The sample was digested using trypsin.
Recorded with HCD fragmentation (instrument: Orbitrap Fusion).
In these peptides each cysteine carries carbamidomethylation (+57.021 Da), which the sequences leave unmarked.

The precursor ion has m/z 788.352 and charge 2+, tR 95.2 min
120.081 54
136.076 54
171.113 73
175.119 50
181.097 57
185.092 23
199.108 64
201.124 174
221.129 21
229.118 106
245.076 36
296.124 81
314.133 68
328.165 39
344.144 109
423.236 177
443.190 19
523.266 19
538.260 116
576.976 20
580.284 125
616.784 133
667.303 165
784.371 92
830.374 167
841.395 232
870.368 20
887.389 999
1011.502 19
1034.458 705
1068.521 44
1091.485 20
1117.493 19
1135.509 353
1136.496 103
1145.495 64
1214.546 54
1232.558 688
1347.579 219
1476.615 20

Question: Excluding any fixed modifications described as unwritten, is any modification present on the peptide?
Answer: Nope.

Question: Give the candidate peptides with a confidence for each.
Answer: VEDPTFGYEDFTR [99%]

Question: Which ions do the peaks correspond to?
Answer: 175.119 [y_1], 423.236 [y_3], 538.260 [y_4], 667.303 [y_5], 830.374 [y_6], 887.389 [y_7], 1034.458 [y_8], 1135.509 [y_9], 1232.558 [y_10], 616.784 [y_10²⁺], 1347.579 [y_11], 1476.615 [y_12], 229.118 [b_2], 344.144 [b_3], 870.368 [y_7-NH3], 1117.493 [y_9-H2O], 1214.546 [y_10-H2O], 201.124 [a_2], 171.113 [internal-PT-CO], 181.097 [internal-PT-H2O], 199.108 [internal-PT], 245.076 [internal-ED], 296.124 [internal-DPT-H2O], 314.133 [internal-DPT], 120.081 [immonium F], 136.076 [immonium Y]